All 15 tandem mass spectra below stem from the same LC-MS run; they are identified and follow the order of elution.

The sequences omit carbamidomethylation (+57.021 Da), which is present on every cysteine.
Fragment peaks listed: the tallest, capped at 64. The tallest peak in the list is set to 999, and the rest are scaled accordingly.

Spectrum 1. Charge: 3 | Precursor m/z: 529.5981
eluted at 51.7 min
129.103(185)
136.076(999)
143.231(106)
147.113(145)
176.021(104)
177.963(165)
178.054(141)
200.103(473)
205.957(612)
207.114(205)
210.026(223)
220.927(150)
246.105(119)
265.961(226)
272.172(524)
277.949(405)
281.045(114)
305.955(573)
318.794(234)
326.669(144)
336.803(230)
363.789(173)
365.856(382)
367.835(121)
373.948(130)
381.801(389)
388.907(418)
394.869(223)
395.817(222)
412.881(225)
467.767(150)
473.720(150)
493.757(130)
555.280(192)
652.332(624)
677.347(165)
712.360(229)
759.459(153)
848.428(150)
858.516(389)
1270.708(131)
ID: YAGREISASPSTGYK
Confidence in the match: 0.90
Close rivals: nothing close
Chemical formula: C69H107N19O24
Calculated monoisotopic mass: 1585.7736 Da
Peak annotations: y1 at 147.113, y5 at 555.280, y6 at 652.332, y6²⁺ at 326.669, y14²⁺ at 712.360, b8 at 848.428, y1-H2O at 129.103, a2 at 207.114, imm Y at 136.076

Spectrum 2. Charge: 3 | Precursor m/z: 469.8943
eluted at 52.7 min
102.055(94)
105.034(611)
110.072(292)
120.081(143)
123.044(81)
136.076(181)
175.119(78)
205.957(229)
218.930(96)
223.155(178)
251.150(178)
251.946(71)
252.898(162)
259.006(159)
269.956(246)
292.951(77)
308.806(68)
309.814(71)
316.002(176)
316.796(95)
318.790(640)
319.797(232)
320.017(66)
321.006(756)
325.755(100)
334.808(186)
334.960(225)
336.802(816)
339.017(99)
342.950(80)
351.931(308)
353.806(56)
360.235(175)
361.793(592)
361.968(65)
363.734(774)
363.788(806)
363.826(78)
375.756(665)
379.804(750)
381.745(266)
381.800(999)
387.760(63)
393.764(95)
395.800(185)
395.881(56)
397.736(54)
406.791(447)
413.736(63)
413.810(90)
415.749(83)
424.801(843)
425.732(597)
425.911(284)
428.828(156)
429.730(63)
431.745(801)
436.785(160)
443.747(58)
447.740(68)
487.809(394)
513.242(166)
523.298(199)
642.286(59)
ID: HIFDENEYGKR
Confidence in the match: 0.90
Close rivals: nothing close
Chemical formula: C62H90N18O20
Calculated monoisotopic mass: 1406.6579 Da
Source protein: Retrotransposon hot spot (RHS) protein, putative (Tc00.1047053507881.20, Q4D8R0)
Organism: Trypanosoma cruzi
Peak annotations: y1 at 175.119, y3 at 360.235, y4 at 523.298, b2 at 251.150, b4 at 513.242, b5 at 642.286, a2 at 223.155, imm E at 102.055, imm H at 110.072, imm F at 120.081, imm Y at 136.076

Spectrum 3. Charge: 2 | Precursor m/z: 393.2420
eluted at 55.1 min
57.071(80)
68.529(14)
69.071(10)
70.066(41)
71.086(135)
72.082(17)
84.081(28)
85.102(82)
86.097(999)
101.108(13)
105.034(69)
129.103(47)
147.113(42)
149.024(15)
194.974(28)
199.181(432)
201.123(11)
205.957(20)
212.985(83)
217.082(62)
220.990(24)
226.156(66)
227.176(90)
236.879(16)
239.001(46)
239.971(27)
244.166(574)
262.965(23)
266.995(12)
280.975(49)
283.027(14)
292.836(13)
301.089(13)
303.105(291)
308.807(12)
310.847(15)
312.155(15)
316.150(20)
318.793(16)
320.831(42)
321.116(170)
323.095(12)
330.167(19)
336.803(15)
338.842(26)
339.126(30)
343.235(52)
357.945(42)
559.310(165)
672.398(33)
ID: LLSEVPK
Confidence in the match: 0.95
Close rivals: nothing close
Chemical formula: C36H64N8O11
Calculated monoisotopic mass: 784.4695 Da
Source protein: 40S ribosomal protein S25 (Tc00.1047053504105.94, Q4DTX6)
Organism: Trypanosoma cruzi
Peak annotations: y1 at 147.113, y2 at 244.166, y3 at 343.235, y5 at 559.310, y6 at 672.398, b2 at 227.176, y1-H2O at 129.103, y2-H2O at 226.156, a2 at 199.181, LS internal at 201.123, SE internal at 217.082, LSE-H2O internal at 312.155, SEV internal at 316.150, LSE internal at 330.167, imm P at 70.066, imm V at 72.082, imm K-NH3 at 84.081, imm L/I at 86.097, imm K at 101.108

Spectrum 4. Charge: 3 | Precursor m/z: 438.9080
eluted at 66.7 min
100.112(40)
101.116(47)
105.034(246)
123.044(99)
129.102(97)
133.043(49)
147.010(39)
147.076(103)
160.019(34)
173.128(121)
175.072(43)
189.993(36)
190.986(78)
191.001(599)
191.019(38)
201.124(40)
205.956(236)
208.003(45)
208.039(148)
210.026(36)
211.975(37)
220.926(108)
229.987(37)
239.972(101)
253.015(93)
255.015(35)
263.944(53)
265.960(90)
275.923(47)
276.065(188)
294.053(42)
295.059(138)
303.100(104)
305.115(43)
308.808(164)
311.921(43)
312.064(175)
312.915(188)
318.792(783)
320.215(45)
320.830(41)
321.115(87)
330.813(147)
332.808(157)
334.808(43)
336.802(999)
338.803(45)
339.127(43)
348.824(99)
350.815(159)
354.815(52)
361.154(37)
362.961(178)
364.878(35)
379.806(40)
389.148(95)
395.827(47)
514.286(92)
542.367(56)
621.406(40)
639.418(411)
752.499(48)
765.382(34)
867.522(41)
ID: SSICDIPPKGLK
Confidence in the match: 0.90
Close rivals: nothing close
Chemical formula: C57H99N15O18S
Calculated monoisotopic mass: 1313.7013 Da
Peak annotations: y5 at 542.367, y6 at 639.418, y6²⁺ at 320.215, y7 at 752.499, y8 at 867.522, y9²⁺ at 514.286, b2 at 175.072, y1-H2O at 129.102, a2 at 147.076, imm C(cam) at 133.043

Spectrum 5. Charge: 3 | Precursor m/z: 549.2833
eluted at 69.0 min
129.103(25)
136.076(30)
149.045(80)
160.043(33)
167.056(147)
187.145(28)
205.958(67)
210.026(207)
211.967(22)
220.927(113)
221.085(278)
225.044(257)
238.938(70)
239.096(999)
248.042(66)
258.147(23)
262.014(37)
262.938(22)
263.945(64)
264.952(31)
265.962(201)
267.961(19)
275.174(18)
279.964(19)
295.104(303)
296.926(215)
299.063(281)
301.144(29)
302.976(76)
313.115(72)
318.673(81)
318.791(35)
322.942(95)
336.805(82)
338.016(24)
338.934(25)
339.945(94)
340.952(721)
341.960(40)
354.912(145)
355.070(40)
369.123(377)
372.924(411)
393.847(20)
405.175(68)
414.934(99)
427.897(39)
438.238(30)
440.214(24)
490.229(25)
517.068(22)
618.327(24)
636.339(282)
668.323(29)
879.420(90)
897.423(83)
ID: TICHGVGTAIPTYQK
Confidence in the match: 0.90
Close rivals: nothing close
Chemical formula: C72H116N20O22S
Calculated monoisotopic mass: 1644.8294 Da
Source protein: Ribonuclease PIN domain-containing protein (Tc00.1047053503759.59, Q4CUS8)
Organism: Trypanosoma cruzi
Peak annotations: y2 at 275.174, y3 at 438.238, y5 at 636.339, y5²⁺ at 318.673, b6 at 668.323, b9 at 897.423, y1-H2O at 129.103, y2-NH3 at 258.147, y5-H2O at 618.327, b9-H2O at 879.420, b9-H2O²⁺ at 440.214, a2 at 187.145, imm Y at 136.076

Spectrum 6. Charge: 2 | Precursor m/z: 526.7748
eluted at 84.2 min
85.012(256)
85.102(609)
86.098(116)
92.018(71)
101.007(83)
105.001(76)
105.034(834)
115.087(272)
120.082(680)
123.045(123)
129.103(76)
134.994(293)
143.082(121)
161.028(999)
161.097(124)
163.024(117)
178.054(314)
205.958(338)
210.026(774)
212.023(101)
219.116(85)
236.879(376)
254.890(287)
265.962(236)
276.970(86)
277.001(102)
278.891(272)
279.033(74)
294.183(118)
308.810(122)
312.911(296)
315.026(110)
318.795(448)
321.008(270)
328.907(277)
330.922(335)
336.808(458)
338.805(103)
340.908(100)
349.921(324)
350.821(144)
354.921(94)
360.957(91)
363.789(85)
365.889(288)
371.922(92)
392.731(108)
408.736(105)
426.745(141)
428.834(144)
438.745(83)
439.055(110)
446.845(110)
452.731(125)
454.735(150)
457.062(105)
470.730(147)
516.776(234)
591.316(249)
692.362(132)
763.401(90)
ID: AAFATPAEFK
Confidence in the match: 0.90
Close rivals: nothing close
Chemical formula: C50H73N11O14
Calculated monoisotopic mass: 1051.5338 Da
Peak annotations: y2 at 294.183, y5 at 591.316, y6 at 692.362, y7 at 763.401, b2 at 143.082, y1-H2O at 129.103, a2 at 115.087, imm F at 120.082

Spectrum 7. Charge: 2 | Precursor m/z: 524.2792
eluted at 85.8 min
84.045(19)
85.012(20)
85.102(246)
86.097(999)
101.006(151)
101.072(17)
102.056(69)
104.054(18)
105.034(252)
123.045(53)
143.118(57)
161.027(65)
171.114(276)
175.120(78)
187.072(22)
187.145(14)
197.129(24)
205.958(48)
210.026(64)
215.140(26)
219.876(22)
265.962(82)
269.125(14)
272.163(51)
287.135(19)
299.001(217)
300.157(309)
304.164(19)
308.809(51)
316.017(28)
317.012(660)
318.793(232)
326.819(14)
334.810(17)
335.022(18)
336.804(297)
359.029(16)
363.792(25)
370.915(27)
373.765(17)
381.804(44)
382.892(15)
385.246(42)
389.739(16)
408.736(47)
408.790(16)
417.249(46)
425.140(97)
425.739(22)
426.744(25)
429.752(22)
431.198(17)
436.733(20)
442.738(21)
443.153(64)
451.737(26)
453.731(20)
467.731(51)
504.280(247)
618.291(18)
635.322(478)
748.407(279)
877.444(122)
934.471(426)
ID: IGEIMSIER
Confidence in the match: 0.99
Close rivals: nothing close
Chemical formula: C44H78N12O15S
Calculated monoisotopic mass: 1046.5430 Da
Source protein: 40S ribosomal protein S4 (Tc00.1047053509683.117, Q4D5P4)
Organism: Trypanosoma cruzi
Peak annotations: y1 at 175.120, y2 at 304.164, y3 at 417.249, y4 at 504.280, y5 at 635.322, y6 at 748.407, y7 at 877.444, y8 at 934.471, b2 at 171.114, b3 at 300.157, y2-NH3 at 287.135, y5-NH3 at 618.291, a2 at 143.118, a3 at 272.163, GE internal at 187.072, GEIM internal at 431.198, imm E-H2O at 84.045, imm L/I at 86.097, imm E at 102.056, imm M at 104.054

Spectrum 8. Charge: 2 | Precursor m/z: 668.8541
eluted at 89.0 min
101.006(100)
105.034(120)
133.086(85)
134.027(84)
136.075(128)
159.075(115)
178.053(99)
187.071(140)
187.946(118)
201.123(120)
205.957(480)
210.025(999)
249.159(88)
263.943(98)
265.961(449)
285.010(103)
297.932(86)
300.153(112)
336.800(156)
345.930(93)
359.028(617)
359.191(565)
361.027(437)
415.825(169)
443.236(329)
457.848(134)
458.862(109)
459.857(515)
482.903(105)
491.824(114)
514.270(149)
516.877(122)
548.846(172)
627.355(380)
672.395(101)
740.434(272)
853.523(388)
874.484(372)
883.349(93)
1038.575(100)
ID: GELYTTTVLPDK
Confidence in the match: 0.90
Close rivals: nothing close
Chemical formula: C60H97N13O21
Calculated monoisotopic mass: 1335.6922 Da
Peak annotations: y3 at 359.191, y6 at 672.395, y8 at 874.484, b2 at 187.071, b3 at 300.153, a2 at 159.075, imm Y at 136.075
Probable co-eluting peptide: EVAGQILLAPGNR, 2+, precursor 669.38. Ions: y4 at 443.236, y5 at 514.270, y6 at 627.355, y8 at 853.523

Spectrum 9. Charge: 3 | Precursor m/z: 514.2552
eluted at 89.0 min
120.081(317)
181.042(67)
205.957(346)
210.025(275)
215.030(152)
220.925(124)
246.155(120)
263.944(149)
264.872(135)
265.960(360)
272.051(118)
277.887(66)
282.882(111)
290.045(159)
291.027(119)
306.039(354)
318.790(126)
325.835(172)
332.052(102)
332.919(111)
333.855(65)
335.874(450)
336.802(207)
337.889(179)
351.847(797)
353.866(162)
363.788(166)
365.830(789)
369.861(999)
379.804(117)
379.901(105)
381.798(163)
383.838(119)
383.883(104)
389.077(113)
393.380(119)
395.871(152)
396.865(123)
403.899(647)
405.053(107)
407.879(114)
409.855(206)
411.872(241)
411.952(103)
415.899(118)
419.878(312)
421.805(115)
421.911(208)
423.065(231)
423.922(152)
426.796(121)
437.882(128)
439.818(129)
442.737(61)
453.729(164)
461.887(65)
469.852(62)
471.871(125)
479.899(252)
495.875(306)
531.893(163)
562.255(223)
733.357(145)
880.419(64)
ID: SGRGDLFFVNSDAR
Confidence in the match: 0.90
Close rivals: nothing close
Chemical formula: C66H101N21O22
Calculated monoisotopic mass: 1539.7430 Da
Peak annotations: y2 at 246.155, y5 at 562.255, b7 at 733.357, b8 at 880.419, imm F at 120.081

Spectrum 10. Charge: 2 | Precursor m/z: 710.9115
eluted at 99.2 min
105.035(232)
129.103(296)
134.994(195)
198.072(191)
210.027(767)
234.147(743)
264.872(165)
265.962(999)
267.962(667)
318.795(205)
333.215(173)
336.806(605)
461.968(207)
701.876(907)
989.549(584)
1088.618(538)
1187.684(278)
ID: TIRYNVLEVVSK
Confidence in the match: 0.90
Close rivals: nothing close
Chemical formula: C64H109N17O19
Calculated monoisotopic mass: 1419.8086 Da
Peak annotations: y2 at 234.147, y3 at 333.215, b8 at 989.549, b9 at 1088.618, b10 at 1187.684, y1-H2O at 129.103

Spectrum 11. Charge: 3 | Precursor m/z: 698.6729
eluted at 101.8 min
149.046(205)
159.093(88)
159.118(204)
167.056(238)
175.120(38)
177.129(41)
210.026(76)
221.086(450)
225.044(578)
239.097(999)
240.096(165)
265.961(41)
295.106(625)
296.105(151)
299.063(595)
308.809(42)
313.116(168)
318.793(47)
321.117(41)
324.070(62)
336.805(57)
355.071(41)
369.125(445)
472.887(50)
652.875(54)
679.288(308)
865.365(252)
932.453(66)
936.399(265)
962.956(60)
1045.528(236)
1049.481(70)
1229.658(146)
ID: AVSTSRDNTLIAWGSNMDR
Confidence in the match: 0.90
Close rivals: nothing close
Chemical formula: C86H140N28O31S
Calculated monoisotopic mass: 2092.9960 Da
Source protein: Activated protein kinase C receptor homolog (Tc00.1047053511211.120, Q4DTN2)
Organism: Trypanosoma cruzi
Peak annotations: y1 at 175.120, y6 at 679.288, y7 at 865.365, y8 at 936.399, y9 at 1049.481, b9 at 932.453, b10 at 1045.528, b12 at 1229.658, imm W at 159.093

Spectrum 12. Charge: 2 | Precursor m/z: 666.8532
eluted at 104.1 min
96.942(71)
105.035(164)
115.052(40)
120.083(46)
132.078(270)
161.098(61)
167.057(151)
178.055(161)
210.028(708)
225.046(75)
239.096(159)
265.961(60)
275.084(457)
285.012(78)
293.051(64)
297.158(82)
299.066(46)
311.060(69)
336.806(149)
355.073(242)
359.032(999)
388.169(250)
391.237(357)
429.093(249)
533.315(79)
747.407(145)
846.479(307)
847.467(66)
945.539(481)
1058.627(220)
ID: NCIVVVDAAPFK
Confidence in the match: 0.99
Close rivals: nothing close
Chemical formula: C60H97N15O17S
Calculated monoisotopic mass: 1331.6908 Da
Peak annotations: y3 at 391.237, y5 at 533.315, y7 at 747.407, y8 at 846.479, y9 at 945.539, y10 at 1058.627, b2 at 275.084, b3 at 388.169, imm F at 120.083

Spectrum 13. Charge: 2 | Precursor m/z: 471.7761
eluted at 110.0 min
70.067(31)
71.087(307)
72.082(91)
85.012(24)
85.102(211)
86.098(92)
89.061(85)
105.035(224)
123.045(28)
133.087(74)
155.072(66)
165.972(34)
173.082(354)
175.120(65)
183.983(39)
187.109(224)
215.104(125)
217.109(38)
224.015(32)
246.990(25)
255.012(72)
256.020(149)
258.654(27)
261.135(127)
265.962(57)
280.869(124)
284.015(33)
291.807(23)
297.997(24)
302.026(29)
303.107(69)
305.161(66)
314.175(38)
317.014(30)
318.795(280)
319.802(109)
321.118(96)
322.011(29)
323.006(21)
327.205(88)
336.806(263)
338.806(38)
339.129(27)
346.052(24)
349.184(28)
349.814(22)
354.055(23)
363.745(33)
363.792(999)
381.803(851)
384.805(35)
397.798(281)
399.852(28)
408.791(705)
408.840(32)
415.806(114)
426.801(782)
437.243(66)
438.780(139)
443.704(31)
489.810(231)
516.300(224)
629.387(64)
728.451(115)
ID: DVVIPLMR
Confidence in the match: 0.90
Close rivals: nothing close
Chemical formula: C42H75N11O11S
Calculated monoisotopic mass: 941.5368 Da
Peak annotations: y1 at 175.120, y4 at 516.300, y4²⁺ at 258.654, y5 at 629.387, y6 at 728.451, b2 at 215.104, b3 at 314.175, a2 at 187.109, imm P at 70.067, imm V at 72.082, imm L/I at 86.098

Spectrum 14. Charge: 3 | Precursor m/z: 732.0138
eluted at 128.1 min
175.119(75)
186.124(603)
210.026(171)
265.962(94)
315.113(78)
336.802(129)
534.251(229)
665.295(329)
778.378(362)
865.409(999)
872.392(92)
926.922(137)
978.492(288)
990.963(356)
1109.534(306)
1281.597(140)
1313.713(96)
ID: NVKGPCKEGDMLSLMETER
Confidence in the match: 0.99
Close rivals: nothing close
Chemical formula: C89H152N26O32S3
Calculated monoisotopic mass: 2193.0228 Da
Peak annotations: y1 at 175.119, y4 at 534.251, y5 at 665.295, y6 at 778.378, y7 at 865.409, y8 at 978.492, y9 at 1109.534, y11 at 1281.597, y16²⁺ at 926.922, y17²⁺ at 990.963, a2 at 186.124, GPC internal at 315.113

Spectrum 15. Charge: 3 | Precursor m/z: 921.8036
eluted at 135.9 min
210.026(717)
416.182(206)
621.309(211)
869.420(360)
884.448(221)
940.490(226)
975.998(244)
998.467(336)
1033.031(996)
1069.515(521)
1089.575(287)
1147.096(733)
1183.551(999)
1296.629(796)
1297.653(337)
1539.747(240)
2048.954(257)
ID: GLATQDINALNLDKINAETFEVMSR
Confidence in the match: 0.99
Close rivals: nothing close
Chemical formula: C118H195N33O41S
Calculated monoisotopic mass: 2762.3909 Da
Source protein: protein-synthesizing GTPase (Tc00.1047053503819.30, Q4CPV7)
Organism: Trypanosoma cruzi
Peak annotations: y5 at 621.309, y7 at 869.420, y8 at 998.467, y9 at 1069.515, y10 at 1183.551, y11 at 1296.629, y13 at 1539.747, y16²⁺ at 940.490, y17²⁺ at 975.998, y18²⁺ at 1033.031, y19²⁺ at 1089.575, y20²⁺ at 1147.096, b9 at 884.448, ATQD internal at 416.182

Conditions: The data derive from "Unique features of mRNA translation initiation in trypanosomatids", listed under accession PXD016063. The study covers Leishmania tarentolae and Trypanosoma cruzi strain CL Brener. Digested with trypsin. The instrument used was Q Exactive.